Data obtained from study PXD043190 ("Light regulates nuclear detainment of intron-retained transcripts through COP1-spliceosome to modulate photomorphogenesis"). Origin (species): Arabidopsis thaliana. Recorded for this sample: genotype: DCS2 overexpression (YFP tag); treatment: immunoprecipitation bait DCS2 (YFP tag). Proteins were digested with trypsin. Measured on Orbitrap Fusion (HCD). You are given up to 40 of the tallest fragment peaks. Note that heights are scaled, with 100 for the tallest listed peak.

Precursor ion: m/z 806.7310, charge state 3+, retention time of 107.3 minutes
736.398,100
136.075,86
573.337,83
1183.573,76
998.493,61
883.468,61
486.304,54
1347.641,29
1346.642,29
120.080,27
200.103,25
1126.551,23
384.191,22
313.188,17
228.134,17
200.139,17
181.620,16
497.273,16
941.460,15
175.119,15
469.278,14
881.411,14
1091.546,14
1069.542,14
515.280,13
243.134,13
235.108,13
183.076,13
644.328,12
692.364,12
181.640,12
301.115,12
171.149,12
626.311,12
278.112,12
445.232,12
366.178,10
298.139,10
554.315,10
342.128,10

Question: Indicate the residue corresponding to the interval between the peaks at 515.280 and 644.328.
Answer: The distance between the peaks is 129.048, which fits the residue mass of glutamate (E), 129.043.

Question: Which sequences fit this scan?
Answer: AQTTIEIDSLYGGADFYSPITR
Estimated confidence: 99%
Runners-up: n/a

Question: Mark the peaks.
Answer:
- imm(F), 120.080
- imm(Y), 136.075
- y1, 175.119
- b2-NH3, 183.076
- b2, 200.103
- internal IE, 243.134
- internal YGG, 278.112
- internal GGAD, 301.115
- b4-H2O, 384.191
- internal TTIE, 445.232
- y4-NH3, 469.278
- y4, 486.304
- b5-H2O, 497.273
- b5, 515.280
- y5, 573.337
- b6-H2O, 626.311
- b6, 644.328
- y6, 736.398
- y7, 883.468
- b9-H2O, 941.460
- y8, 998.493
- y9, 1069.542
- y10, 1126.551
- y11, 1183.573
- y12, 1346.642
- y12 M+1, 1347.641

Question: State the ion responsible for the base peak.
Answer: m/z 736.398 is y6: the last 6 residues (YSPITR), charge 1+.